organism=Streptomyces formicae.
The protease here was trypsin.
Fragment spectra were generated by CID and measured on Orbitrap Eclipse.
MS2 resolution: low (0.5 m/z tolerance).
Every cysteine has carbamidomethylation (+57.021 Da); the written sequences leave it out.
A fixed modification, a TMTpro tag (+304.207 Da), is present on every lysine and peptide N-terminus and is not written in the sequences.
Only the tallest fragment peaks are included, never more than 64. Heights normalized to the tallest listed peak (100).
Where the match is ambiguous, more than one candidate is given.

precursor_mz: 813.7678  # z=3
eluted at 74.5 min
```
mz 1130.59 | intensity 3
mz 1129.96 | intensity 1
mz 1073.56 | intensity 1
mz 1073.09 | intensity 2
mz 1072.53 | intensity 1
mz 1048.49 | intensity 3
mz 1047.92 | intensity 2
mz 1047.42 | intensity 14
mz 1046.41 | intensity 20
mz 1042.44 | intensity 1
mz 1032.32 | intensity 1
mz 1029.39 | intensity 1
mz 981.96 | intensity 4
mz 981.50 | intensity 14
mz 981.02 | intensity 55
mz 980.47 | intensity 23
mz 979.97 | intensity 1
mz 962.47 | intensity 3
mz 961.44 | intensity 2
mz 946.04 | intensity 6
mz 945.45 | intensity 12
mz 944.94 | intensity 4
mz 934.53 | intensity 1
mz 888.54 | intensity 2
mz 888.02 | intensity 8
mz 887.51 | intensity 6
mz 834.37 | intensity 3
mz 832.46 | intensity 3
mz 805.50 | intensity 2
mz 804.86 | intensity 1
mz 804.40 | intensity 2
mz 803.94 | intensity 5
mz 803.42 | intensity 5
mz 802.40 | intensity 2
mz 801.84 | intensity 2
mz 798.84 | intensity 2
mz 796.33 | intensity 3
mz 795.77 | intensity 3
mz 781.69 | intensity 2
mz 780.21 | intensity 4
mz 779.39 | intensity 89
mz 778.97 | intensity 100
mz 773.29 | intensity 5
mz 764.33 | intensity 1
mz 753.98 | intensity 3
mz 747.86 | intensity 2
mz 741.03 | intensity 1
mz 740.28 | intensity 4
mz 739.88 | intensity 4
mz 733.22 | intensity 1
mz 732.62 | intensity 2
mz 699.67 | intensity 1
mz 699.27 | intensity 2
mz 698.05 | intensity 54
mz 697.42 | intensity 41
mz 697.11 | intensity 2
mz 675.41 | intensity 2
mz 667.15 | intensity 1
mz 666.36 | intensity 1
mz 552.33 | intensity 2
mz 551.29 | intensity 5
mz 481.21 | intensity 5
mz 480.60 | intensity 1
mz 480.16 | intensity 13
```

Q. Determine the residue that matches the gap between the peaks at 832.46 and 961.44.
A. Here the gap is 128.98, a match for glutamate (E) with its residue mass of 129.04.

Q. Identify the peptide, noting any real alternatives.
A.
- VTDLVEKPDPADAPSNY (prob. 99%)

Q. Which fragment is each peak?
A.
ion	m/z
b13 2+	981.02
b7 2+	697.42
y10	1046.41
y10 13C	1047.42
y4	480.16
b12 2+	945.45
b11 2+	887.51
b9 2+	803.42
y5	551.29
y11 2+	739.88
b5	832.46
y8	834.37
b6	961.44
y5 13C	552.33

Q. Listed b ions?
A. b5, b6, b7, b9, b11, b12 and b13.